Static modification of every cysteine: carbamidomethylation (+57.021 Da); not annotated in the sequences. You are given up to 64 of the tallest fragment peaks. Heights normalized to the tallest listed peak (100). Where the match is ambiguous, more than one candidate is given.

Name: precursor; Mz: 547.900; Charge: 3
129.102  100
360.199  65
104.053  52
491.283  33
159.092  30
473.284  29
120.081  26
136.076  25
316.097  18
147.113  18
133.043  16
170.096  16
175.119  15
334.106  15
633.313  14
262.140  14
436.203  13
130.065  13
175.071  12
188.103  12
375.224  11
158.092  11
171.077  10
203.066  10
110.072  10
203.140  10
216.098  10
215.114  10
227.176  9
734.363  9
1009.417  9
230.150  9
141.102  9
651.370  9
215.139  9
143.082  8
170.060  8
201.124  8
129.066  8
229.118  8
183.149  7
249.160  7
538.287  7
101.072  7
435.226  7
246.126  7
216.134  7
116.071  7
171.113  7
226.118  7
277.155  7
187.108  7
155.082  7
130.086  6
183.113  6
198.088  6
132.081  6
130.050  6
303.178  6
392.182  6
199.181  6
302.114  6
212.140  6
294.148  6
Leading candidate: DSMIWDCTCIGAGR
Confidence: 99%
Formula: C66H104N20O23S3
Intensity explained: 37%
Bonds covered: 9 of 13
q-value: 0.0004
Precursor neutral mass: 1640.678 Da
Fragment ions: 104.05 imm(M), 133.04 imm(C(cam)), 158.09 y1-NH3, 159.09 imm(W), 175.07 a2, 175.12 y1, 203.07 b2, 215.11 y2-NH3, 303.18 y3, 316.10 b3-H2O, 334.11 b3, 360.20 y4, 473.28 y5, 633.31 y6, 734.36 y7, 1009.42 y9

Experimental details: Origin (species): Equus caballus. The sample: material: synovial fluid; extract: ProteoMiner depleted. Proteolytic enzyme: trypsin. Instrument = Q Exactive.